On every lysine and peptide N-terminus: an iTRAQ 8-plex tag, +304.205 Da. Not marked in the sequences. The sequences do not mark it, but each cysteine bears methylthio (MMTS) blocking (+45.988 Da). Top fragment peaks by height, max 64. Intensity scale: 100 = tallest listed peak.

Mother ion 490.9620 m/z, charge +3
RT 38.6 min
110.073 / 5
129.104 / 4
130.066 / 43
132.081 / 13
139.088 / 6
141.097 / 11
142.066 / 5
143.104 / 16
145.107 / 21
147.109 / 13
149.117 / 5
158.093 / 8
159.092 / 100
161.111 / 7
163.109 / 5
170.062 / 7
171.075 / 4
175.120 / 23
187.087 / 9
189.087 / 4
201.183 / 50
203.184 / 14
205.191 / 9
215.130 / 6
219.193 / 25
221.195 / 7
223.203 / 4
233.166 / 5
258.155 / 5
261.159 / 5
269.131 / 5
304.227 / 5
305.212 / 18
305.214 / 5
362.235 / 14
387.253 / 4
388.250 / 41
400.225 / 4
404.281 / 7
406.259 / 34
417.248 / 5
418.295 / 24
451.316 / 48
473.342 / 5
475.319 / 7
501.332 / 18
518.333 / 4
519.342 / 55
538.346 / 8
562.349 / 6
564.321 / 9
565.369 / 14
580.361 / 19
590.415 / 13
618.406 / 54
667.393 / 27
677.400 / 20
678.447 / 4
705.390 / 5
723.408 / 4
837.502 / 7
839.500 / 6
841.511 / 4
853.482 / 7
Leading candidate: TLVWSEK
Est. probability: 0.99
Close rivals: none found
Theoretical neutral mass: 1469.8703 Da | Precursor mass error: -4.2 ppm | Protein: Leukotriene A-4 hydrolase (LTA4H, P09960) | Residues: 219-225 | Taxon: Homo sapiens | Neutral mass: 1469.864 Da | Residues the ladder does not order: none
Interpreted peaks:
110.073 / 5 <n/a>
129.104 / 4 <n/a>
130.066 / 43 <n/a>
132.081 / 13 <n/a>
139.088 / 6 <n/a>
141.097 / 11 <n/a>
142.066 / 5 <n/a>
143.104 / 16 <n/a>
145.107 / 21 <n/a>
147.109 / 13 <n/a>
149.117 / 5 <n/a>
158.093 / 8 <n/a>
159.092 / 100 <immonium W>
161.111 / 7 <n/a>
163.109 / 5 <n/a>
170.062 / 7 <n/a>
171.075 / 4 <n/a>
175.120 / 23 <n/a>
187.087 / 9 <n/a>
189.087 / 4 <n/a>
201.183 / 50 <n/a>
203.184 / 14 <n/a>
205.191 / 9 <n/a>
215.130 / 6 <n/a>
219.193 / 25 <n/a>
221.195 / 7 <n/a>
223.203 / 4 <n/a>
233.166 / 5 <n/a>
258.155 / 5 <n/a>
261.159 / 5 <n/a>
269.131 / 5 <n/a>
304.227 / 5 <n/a>
305.212 / 18 <whole tag>
305.214 / 5 <n/a>
362.235 / 14 <n/a>
387.253 / 4 <n/a>
388.250 / 41 <n/a>
400.225 / 4 <n/a>
404.281 / 7 <n/a>
406.259 / 34 <b1+>
417.248 / 5 <n/a>
418.295 / 24 <n/a>
451.316 / 48 <y1+>
473.342 / 5 <n/a>
475.319 / 7 <n/a>
501.332 / 18 <b2-H2O+>
518.333 / 4 <n/a>
519.342 / 55 <b2+>
538.346 / 8 <n/a>
562.349 / 6 <y2-H2O+>
564.321 / 9 <n/a>
565.369 / 14 <n/a>
580.361 / 19 <y2+>
590.415 / 13 <a3+>
618.406 / 54 <b3+>
667.393 / 27 <y3+>
677.400 / 20 <n/a>
678.447 / 4 <n/a>
705.390 / 5 <n/a>
723.408 / 4 <n/a>
837.502 / 7 <n/a>
839.500 / 6 <n/a>
841.511 / 4 <n/a>
853.482 / 7 <y4+>

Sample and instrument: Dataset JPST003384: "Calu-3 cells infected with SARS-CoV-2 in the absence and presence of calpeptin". The sample originates from Homo sapiens. Conditions of this sample: strain: Calu-3; material: cells. The digestion used trypsin. Tandem mass spectra were obtained on TripleTOF 5600.